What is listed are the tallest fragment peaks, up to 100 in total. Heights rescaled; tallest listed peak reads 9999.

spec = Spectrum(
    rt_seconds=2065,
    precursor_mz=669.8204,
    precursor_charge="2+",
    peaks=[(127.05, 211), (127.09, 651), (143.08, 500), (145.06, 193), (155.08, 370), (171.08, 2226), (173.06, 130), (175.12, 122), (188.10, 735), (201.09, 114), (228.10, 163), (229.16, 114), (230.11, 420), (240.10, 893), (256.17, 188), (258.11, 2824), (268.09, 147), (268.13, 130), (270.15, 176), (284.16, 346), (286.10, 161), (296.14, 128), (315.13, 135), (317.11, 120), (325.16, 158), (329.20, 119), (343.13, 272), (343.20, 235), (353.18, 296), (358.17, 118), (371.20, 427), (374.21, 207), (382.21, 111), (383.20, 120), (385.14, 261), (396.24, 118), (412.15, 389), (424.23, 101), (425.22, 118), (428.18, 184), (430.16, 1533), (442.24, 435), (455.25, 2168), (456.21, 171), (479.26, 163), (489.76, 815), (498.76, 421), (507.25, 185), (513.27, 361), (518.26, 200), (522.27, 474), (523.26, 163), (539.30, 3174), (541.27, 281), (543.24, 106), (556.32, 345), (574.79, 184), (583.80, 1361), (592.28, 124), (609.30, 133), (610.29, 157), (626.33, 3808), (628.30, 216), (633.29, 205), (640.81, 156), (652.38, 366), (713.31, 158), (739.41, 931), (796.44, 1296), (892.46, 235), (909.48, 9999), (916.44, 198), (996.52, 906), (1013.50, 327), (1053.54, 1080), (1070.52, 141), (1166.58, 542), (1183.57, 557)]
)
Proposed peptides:
1) GDP(ox)GSP(ox)GISPP(ox)GPR [90%]
Molecular formula: C55H87N17O22; Calculated monoisotopic mass: 1337.6212 Da; Share of listed intensity explained: 82%; Bonds covered: 11 of 13; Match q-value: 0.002; Taxon: Homo sapiens; Neutral mass: 1337.626 Da; Residues the ladder does not order: G1-D2, G12-P13
Fragment ions:
127.09,int GP-CO
143.08,int P(ox)G-CO
145.06,a2
155.08,int GP
171.08,int P(ox)G
173.06,b2
175.12,y1
201.09,int SP(ox)
258.11,a3
268.09,b3-H2O
268.13,int PP(ox)G
284.16,int P(ox)GI
286.10,b3
315.13,a4
329.20,y3
343.13,b4
371.20,int SP(ox)GI
412.15,b5-H2O
424.23,y4-H2O
425.22,y4-NH3
428.18,int P(ox)GSP(ox)G
430.16,b5
442.24,y4
455.25,y9^2
489.76,y10-H2O^2
498.76,y10^2
518.26,y11-H2O^2
522.27,y5-NH3
539.30,y5
541.27,int P(ox)GSP(ox)GI
574.79,y12-H2O^2
583.80,y12^2
609.30,y6-NH3
626.33,y6
713.31,b8
739.41,y7
796.44,y8
892.46,y9-NH3
909.48,y9
996.52,y10
1053.54,y11
1166.58,y12

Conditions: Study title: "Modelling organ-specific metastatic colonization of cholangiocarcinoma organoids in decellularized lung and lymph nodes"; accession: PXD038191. Taxon: Homo sapiens. Recorded for this sample: material: decellularized lung tissue. Cleaved with trypsin. For these measurements the instrument was Orbitrap Fusion Lumos and fragmentation was done by HCD.